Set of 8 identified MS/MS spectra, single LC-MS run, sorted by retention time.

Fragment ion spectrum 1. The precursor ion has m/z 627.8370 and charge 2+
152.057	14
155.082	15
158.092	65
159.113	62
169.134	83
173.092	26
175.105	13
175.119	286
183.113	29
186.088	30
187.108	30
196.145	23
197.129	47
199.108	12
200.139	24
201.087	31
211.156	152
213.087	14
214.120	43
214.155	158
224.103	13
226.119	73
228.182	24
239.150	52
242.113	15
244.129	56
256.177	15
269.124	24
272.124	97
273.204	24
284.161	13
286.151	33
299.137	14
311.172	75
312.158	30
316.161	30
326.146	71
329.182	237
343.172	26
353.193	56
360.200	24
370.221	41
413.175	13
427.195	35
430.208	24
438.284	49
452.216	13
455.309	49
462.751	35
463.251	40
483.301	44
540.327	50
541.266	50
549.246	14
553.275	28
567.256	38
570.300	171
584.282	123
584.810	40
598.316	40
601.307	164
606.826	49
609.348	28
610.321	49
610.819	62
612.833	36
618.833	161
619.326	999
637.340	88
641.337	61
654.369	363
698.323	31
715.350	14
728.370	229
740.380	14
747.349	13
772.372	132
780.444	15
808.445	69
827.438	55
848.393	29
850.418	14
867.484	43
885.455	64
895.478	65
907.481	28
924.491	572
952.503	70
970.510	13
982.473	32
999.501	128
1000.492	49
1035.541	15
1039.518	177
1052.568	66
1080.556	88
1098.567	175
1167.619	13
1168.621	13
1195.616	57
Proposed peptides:
  RVNIGNPGSGQR | firm
Identified fragments:
155.082 → int PG
158.092 → y1-NH3
175.119 → y1
186.088 → int GQ
214.120 → int VN
224.103 → int PGS-H2O
228.182 → a2
239.150 → b2-NH3
242.113 → int PGS
256.177 → b2
269.124 → int GNP
286.151 → y2-NH3
299.137 → int PGSG
326.146 → int GNPG
343.172 → y3-NH3
353.193 → b3-NH3
360.200 → y3
370.221 → b3
427.195 → int PGSGQ
430.208 → y4-NH3
455.309 → a4
483.301 → b4
540.327 → b5
584.282 → y6-NH3
601.307 → y6
618.833 → parent-H2O++
619.326 → parent-NH3++
637.340 → b6-NH3
654.369 → b6
698.323 → y7-NH3
715.350 → y7
772.372 → y8
780.444 → a8
808.445 → b8
867.484 → a9
885.455 → y9
895.478 → b9
952.503 → b10
982.473 → y10-NH3
999.501 → y10
1052.568 → a11
1080.556 → b11
1098.567 → y11

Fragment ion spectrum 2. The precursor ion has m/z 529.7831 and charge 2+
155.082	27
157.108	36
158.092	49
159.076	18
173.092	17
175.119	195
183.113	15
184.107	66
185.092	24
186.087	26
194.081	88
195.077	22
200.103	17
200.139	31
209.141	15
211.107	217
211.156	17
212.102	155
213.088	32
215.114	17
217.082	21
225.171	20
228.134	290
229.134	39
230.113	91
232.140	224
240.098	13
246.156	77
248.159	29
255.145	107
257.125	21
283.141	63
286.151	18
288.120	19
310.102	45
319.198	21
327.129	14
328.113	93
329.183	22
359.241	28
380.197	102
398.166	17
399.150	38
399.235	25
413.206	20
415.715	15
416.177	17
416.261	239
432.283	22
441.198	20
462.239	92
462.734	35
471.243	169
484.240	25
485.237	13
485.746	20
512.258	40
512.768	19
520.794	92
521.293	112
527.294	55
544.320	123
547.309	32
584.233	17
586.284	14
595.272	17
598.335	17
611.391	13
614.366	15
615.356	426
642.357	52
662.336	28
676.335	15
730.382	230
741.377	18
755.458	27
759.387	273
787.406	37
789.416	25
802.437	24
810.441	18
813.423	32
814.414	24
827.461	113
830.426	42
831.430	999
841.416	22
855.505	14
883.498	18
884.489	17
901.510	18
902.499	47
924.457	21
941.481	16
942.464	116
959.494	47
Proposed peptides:
  VQTDAQGLAR | firm
Identified fragments:
157.108 → y1-H2O
158.092 → y1-NH3
175.119 → y1
186.087 → int QG
200.103 → int AQ
200.139 → a2
211.107 → b2-NH3
212.102 → int QT-H2O
217.082 → int TD
228.134 → b2
230.113 → int QT
246.156 → y2
257.125 → int AQG
288.120 → int TDA
329.183 → b3
359.241 → y3
399.235 → y4-NH3
416.177 → int QTDA
416.261 → y4
471.243 → y9-H2O++
527.294 → y5-NH3
544.320 → y5
598.335 → y6-NH3
615.356 → y6
730.382 → y7
831.430 → y8
941.481 → y9-H2O
942.464 → y9-NH3
959.494 → y9
Apparently also in the isolation window: RIIVETDGR, 2+, precursor 529.80. Ions: y2 232.140, b5 611.391, b7 827.461, b8 884.489, y8 902.499

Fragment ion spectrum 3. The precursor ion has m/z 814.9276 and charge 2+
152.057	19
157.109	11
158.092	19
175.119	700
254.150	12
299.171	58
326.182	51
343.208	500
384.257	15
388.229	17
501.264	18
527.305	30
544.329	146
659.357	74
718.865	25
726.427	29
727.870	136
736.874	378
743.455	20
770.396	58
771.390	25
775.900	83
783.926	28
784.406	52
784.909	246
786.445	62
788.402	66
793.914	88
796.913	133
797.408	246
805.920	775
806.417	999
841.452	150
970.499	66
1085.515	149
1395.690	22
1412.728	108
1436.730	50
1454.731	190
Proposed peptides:
  LGQLTGRDEDNVRR | good
Identified fragments:
157.109 → y1-H2O
158.092 → y1-NH3
175.119 → y1
299.171 → b3
527.305 → y4-NH3
544.329 → y4
659.357 → y5
718.865 → b13-H2O++
726.427 → b7
727.870 → b13++
770.396 → y6-H2O
788.402 → y6
805.920 → parent-H2O++
806.417 → parent-NH3++
841.452 → b8
970.499 → b9
1085.515 → b10
1436.730 → b13-H2O
1454.731 → b13

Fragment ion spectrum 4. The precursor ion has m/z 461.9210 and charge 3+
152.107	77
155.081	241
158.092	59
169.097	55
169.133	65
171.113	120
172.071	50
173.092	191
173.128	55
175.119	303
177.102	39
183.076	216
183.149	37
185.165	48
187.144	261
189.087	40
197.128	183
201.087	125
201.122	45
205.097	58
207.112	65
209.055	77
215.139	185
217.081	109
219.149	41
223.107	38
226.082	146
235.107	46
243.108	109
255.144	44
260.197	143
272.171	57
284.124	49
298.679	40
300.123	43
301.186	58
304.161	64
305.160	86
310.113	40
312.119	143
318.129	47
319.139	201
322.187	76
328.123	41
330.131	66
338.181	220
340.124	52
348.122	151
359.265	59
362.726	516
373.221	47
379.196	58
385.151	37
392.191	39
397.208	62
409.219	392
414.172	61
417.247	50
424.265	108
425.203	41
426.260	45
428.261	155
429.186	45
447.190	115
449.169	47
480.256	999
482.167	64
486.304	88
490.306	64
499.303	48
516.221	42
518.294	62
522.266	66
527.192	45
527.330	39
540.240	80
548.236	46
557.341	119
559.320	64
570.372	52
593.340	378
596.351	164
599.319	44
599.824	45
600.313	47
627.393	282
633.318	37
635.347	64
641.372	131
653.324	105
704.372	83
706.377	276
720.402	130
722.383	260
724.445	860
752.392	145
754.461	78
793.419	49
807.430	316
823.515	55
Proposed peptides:
  NQNGFVPGIRPGK | firm
Identified fragments:
226.082 → b2-NH3
243.108 → b2
301.186 → y3
340.124 → b3-NH3
362.726 → y7++
414.172 → b4
570.372 → y5
627.393 → y6
724.445 → y7
823.515 → y8
Apparently also in the isolation window: EAEIASFR, 2+, precursor 461.73. Ions: y1 175.119, b2 201.087, y2 322.187, b3 330.131, y3 409.219, y4 480.256, y5 593.340, y6 722.383, y7 793.419

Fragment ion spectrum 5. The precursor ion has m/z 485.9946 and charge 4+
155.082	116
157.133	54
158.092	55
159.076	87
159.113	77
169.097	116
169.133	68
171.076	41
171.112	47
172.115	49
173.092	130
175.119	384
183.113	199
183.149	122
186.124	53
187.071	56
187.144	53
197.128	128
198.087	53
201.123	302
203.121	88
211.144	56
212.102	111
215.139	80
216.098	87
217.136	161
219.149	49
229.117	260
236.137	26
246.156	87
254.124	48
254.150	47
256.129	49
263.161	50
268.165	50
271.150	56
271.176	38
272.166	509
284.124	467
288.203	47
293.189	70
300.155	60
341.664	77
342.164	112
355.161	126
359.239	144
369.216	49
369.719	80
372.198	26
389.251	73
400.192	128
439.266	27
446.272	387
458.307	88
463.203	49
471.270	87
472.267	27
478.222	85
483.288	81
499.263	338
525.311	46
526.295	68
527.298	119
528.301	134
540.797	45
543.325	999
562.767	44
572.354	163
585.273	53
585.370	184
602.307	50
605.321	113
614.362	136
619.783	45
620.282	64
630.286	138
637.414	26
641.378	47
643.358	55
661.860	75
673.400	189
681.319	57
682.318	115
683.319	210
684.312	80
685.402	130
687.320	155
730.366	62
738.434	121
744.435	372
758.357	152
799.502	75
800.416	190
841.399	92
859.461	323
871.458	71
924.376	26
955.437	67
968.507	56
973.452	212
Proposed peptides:
  NREVMGATNPADAAPGTIR | firm
Identified fragments:
158.092 → y1-NH3
175.119 → y1
186.124 → y3-H2O++
254.124 → b2-NH3
256.129 → int PGT
263.161 → y5-H2O++
271.150 → b2
271.176 → y2-NH3
272.166 → y5++
284.124 → int PAD
288.203 → y2
355.161 → int PADA
369.216 → int PGTI
372.198 → a3
389.251 → y3
400.192 → b3
446.272 → y4
471.270 → a4
478.222 → b9-H2O++
499.263 → b4
525.311 → y5-H2O
526.295 → y5-NH3
543.325 → y5
562.767 → b11-NH3++
614.362 → y6
619.783 → b12-H2O++
620.282 → b12-NH3++
685.402 → y7
687.320 → b6
730.366 → a7
758.357 → b7
800.416 → y8
841.399 → b8-H2O
871.458 → y9
955.437 → b9-H2O
968.507 → y10
973.452 → b9

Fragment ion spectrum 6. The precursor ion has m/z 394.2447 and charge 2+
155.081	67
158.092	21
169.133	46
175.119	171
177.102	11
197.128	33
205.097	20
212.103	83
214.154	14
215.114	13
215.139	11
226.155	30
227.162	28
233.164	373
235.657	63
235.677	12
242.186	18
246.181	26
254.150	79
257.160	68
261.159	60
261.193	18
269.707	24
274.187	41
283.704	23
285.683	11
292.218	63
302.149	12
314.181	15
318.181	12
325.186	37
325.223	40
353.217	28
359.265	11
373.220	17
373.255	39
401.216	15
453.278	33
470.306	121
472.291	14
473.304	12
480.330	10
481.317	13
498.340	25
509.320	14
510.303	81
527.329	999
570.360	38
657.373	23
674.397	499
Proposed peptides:
  IFGPVVR | firm
Identified fragments:
155.081 → int GP
158.092 → y1-NH3
169.133 → int PV-CO
175.119 → y1
177.102 → int FG-CO
197.128 → int PV
205.097 → int FG
233.164 → a2
235.657 → y4++
254.150 → int GPV
257.160 → y2-NH3
261.159 → b2
274.187 → y2
302.149 → int FGP
318.181 → b3
353.217 → int GPVV
373.255 → y3
401.216 → int FGPV
453.278 → y4-NH3
470.306 → y4
510.303 → y5-NH3
527.329 → y5
657.373 → y6-NH3
674.397 → y6

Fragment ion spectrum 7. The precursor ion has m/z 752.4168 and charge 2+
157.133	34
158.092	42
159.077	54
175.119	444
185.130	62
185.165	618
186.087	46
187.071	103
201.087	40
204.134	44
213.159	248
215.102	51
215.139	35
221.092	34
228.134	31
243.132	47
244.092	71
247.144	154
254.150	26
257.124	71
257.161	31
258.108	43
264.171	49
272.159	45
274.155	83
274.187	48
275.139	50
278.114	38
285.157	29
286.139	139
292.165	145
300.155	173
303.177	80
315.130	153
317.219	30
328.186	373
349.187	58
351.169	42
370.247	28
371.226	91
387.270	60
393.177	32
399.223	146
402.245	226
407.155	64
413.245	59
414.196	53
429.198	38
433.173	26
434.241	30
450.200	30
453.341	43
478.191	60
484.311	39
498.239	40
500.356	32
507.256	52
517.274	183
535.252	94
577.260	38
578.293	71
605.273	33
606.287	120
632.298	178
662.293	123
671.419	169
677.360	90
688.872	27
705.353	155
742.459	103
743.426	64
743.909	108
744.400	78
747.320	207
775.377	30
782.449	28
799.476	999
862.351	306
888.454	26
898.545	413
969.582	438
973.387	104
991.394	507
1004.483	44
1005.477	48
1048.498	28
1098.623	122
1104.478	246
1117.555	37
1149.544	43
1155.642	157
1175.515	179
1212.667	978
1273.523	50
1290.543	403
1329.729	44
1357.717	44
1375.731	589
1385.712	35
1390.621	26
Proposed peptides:
  KYGGEAVGAGNILVR | firm
Identified fragments:
158.092 → y1-NH3
159.077 → int GE-CO
175.119 → y1
186.087 → int GAG
187.071 → int GE
201.087 → int EA
221.092 → int YG
228.134 → int NI
244.092 → int GGE
257.161 → y2-NH3
258.108 → int GEA
264.171 → a2
274.155 → b2-H2O
274.187 → y2
275.139 → b2-NH3
278.114 → int YGG
285.157 → int GNI
292.165 → b2
300.155 → int EAV
315.130 → int GGEA
349.187 → b3
370.247 → y3-NH3
387.270 → y3
407.155 → int YGGE
500.356 → y4
507.256 → a5
535.252 → b5
578.293 → a6
606.287 → b6
671.419 → y6
677.360 → a7
705.353 → b7
742.459 → y7
743.909 → parent-NH3++
782.449 → y8-NH3
799.476 → y8
898.545 → y9
969.582 → y10
1004.483 → b11
1005.477 → b11 13C
1098.623 → y11
1117.555 → b12
1155.642 → y12
1212.667 → y13
1329.729 → b14
1357.717 → y14-H2O
1375.731 → y14
Apparently also in the isolation window: LVDALEDDDDVQR, 2+, precursor 751.85. Ions: b2 213.159, y2 303.177, b3 328.186, b4 399.223, y3 402.245, y4 517.274, y5 632.298, y6 747.320, y7 862.351, y8 991.394, y9 1104.478, y10 1175.515, y11 1290.543

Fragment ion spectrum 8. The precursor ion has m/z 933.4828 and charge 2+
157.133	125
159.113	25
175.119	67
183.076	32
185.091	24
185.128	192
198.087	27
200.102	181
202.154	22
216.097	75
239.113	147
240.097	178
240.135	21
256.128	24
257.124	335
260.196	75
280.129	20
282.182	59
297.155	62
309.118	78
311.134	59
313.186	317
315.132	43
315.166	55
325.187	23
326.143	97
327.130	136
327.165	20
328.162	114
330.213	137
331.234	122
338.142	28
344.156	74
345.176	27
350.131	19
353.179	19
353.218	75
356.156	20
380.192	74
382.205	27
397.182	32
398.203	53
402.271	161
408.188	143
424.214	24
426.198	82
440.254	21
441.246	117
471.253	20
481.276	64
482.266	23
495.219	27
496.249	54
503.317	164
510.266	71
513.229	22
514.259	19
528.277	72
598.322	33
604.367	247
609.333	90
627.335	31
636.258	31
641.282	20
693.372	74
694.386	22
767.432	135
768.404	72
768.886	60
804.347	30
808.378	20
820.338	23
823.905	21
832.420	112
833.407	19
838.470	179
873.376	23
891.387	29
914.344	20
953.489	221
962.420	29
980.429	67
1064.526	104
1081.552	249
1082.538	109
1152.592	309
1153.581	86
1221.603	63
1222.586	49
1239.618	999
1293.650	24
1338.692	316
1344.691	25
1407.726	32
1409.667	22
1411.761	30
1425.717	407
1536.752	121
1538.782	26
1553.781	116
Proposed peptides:
  LAQQSVSAQDAYTTAALK | firm
Identified fragments:
157.133 → a2
185.128 → b2
198.087 → int QS-H2O
200.102 → int AQ
216.097 → int QS
257.124 → int QQ
260.196 → y2
297.155 → int QSV-H2O
313.186 → b3
315.132 → int AQD
315.166 → int QSV
326.143 → int QQS-H2O
328.162 → int AQQ
331.234 → y3
344.156 → int QQS
345.176 → int SVSA
402.271 → y4
424.214 → b4-NH3
441.246 → b4
503.317 → y5
510.266 → b5-H2O
528.277 → b5
604.367 → y6
609.333 → b6-H2O
767.432 → y7
768.886 → y15-NH3++
832.420 → y16-H2O++
838.470 → y8
953.489 → y9
1064.526 → y10-NH3
1081.552 → y10
1152.592 → y11
1221.603 → y12-H2O
1222.586 → y12-NH3
1239.618 → y12
1338.692 → y13
1407.726 → y14-H2O
1425.717 → y14
1536.752 → y15-NH3
1553.781 → y15

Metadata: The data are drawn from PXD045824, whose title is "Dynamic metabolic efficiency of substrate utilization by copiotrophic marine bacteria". The study's record names Alteromonas macleodii and Ruegeria pomeroyi DSS-3. For digestion, trypsin was used. The instrument used was Orbitrap Fusion.